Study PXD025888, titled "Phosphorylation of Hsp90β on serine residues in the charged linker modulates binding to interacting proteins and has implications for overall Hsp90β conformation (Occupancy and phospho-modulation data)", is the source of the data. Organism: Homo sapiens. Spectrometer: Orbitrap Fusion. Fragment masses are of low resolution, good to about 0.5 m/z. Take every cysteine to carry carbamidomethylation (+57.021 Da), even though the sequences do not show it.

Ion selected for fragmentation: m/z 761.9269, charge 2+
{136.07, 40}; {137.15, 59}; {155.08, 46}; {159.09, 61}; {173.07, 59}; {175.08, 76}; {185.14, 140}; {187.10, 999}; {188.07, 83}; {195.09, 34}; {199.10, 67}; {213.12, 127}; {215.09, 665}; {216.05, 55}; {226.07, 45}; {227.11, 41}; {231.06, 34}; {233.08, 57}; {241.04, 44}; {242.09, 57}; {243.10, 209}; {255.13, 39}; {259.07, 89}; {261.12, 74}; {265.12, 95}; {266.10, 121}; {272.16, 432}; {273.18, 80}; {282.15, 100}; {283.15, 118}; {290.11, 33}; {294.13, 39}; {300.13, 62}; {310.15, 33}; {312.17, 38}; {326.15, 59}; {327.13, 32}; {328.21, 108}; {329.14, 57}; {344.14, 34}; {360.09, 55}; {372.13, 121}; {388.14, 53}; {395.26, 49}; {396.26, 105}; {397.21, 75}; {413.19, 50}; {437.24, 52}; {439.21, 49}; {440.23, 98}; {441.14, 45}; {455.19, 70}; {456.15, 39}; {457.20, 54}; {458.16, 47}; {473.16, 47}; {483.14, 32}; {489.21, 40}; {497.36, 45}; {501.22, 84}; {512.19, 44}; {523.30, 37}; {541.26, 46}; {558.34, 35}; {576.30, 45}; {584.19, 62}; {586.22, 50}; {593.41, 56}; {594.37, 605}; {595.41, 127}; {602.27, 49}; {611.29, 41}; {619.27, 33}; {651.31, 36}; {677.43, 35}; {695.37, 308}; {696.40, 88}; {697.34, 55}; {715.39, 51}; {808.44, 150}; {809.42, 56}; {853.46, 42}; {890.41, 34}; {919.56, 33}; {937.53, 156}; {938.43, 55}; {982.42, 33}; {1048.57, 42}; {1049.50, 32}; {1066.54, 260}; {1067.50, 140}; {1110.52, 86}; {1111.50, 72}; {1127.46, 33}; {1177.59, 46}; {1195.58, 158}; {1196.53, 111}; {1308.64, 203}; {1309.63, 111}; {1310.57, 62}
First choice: TILEEEITPTIQK[Label:13C(6)15N(2)] (prob. 99%)
Mods: a heavy SILAC label on K13
Theoretical neutral mass: 1521.8381 Da
Matched intensity: 58%
Backbone bonds with an ion: 11 of 12
Precursor neutral mass: 1521.839 Da
Order taken from the database: T1-I2
Annotated peaks:
137.15  y1-H2O
155.08  y1
187.10  a2
215.09  b2
265.12  y2-H2O
266.10  y2-NH3
283.15  y2
300.13  a3
310.15  b3-H2O
328.21  b3
396.26  y3
439.21  b4-H2O
440.23  b4-NH3
457.20  b4
497.36  y4
558.34  a5
576.30  y5-H2O
586.22  b5
594.37  y5
595.41  y5 M+1
677.43  y6-H2O
695.37  y6
696.40  y6 M+1
715.39  b6
808.44  y7
809.42  y7 M+1
919.56  y8-H2O
937.53  y8
938.43  y8 M+1
1048.57  y9-H2O
1066.54  y9
1067.50  y9 M+1
1127.46  b10
1177.59  y10-H2O
1195.58  y10
1196.53  y10 M+1
1308.64  y11
1309.63  y11 M+1